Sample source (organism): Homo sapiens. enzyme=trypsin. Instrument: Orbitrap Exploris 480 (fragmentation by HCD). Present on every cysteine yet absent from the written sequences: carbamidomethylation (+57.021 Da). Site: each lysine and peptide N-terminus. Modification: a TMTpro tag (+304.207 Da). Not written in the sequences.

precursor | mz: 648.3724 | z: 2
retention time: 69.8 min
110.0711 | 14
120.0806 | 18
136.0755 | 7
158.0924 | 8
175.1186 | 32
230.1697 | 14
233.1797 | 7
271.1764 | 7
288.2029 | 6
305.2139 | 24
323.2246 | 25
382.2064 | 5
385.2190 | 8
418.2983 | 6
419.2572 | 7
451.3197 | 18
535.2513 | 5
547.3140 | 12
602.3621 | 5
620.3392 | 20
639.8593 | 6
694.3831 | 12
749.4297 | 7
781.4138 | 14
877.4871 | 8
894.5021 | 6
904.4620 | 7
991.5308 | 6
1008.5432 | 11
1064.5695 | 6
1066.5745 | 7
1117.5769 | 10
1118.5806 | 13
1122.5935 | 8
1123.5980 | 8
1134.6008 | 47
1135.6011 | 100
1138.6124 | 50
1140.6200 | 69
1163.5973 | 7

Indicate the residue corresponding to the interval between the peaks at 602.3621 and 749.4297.
The peaks are 147.0676 apart, matching phenylalanine (F) with residue mass 147.0684.

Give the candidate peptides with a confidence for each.
NQFSLNLR 99%

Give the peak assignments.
{"120.0806": "F immonium", "158.0924": "y1-NH3", "175.1186": "y1", "271.1764": "y2-NH3", "288.2029": "y2", "305.2139": "cleaved tag", "385.2190": "y3-NH3", "419.2572": "b1", "547.3140": "b2", "602.3621": "y5", "639.8593": "parent-NH3++", "694.3831": "b3", "749.4297": "y6", "781.4138": "b4", "877.4871": "y7", "894.5021": "b5", "1008.5432": "b6"}

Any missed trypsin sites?
None.

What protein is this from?
Immunoglobulin delta heavy chain (P0DOX3), residues 78 to 85.

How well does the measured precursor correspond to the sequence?
The computed m/z is 648.3732; the error is therefore -1.2 ppm.